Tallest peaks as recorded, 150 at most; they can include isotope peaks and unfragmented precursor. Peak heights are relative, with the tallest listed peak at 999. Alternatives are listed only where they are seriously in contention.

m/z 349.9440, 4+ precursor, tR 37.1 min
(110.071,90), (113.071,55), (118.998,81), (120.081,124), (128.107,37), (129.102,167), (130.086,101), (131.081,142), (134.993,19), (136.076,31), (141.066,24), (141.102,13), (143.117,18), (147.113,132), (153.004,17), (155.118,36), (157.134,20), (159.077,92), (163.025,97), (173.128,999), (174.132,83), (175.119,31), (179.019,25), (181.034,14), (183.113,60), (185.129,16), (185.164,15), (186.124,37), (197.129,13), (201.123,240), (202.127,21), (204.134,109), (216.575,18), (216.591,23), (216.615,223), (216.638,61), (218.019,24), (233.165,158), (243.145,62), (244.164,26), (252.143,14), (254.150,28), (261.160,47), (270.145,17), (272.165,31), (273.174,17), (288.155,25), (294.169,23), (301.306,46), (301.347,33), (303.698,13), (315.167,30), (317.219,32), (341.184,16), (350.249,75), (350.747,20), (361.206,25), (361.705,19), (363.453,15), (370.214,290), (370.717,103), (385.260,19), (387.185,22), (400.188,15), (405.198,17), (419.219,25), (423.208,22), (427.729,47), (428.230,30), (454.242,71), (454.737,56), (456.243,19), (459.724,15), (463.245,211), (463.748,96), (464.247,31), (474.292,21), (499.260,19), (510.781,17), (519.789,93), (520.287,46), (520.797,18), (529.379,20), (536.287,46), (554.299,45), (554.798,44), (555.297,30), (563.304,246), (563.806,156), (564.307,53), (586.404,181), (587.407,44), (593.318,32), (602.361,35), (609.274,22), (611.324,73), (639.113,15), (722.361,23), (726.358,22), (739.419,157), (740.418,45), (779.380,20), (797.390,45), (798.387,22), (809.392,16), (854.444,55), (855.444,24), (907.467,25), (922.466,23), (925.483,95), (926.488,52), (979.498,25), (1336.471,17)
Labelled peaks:
* 147.113 = y1 +K
* 204.134 = y2 +G
* 317.219 = y3 +L
* 602.361 = y5 +RE
* 739.419 = y6 +H
* 370.214 = y6^2
* 854.444 = y7 +D
* 427.729 = y7^2
* 925.483 = y8 +A
* 463.245 = y8^2
* 519.789 = y9^2 +L
* 563.304 = y10^2 +S
* 159.077 = b2 +AS
* 129.102 = y1-18
* 130.086 = y1-17
* 186.124 = y2-18
* 361.206 = y6-18^2
* 419.219 = y7-17^2
* 907.467 = y8-18
* 454.242 = y8-18^2
* 454.737 = y8-17^2
* 510.781 = y9-18^2
* 554.299 = y10-18^2
* 141.066 = b2-18
* 254.150 = b3-18
* 341.184 = b4-18
* 131.081 = a2
* 244.164 = a3
* 270.145 = internal SLS-18
* 288.155 = internal SLS
* 387.185 = internal SLAD
* 405.198 = internal HRE-18
* 423.208 = internal HRE
* 110.071 = imm. H
* 361.705 = y6-18^2 iso1
* 370.717 = y6^2 iso1
* 428.230 = y7^2 iso1
* 463.748 = y8^2 iso1
* 464.247 = y8^2 iso2
* 520.287 = y9^2 iso1
* 554.798 = y10-18^2 iso1
* 555.297 = y10-18^2 iso2
* 563.806 = y10^2 iso1
* 564.307 = y10^2 iso2
* 740.418 = y6 iso1
* 855.444 = y7 iso1
* 926.488 = y8 iso1
Candidates, best first:
* ASLSLADHRELGK (very strong)
Theoretical neutral mass: 1395.7470 Da
Intensity explained: 47%
Bond coverage: 10 of 12
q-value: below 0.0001
Protein: Nck-associated protein 1 (Nckap1, P28660)
Protein positions: 502-514
Taxon: Mus musculus
Stretches of unproven order: A1-S2, R9-E10

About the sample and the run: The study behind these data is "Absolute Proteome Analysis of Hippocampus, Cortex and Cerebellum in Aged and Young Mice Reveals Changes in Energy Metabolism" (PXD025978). Sample: Mus musculus. Experimental condition: strain: C57BL/10J; extract: SDS lysate, MED FASP LysC and trypsin digest. For digestion, trypsin was used. Measured on Q Exactive HF (HCD).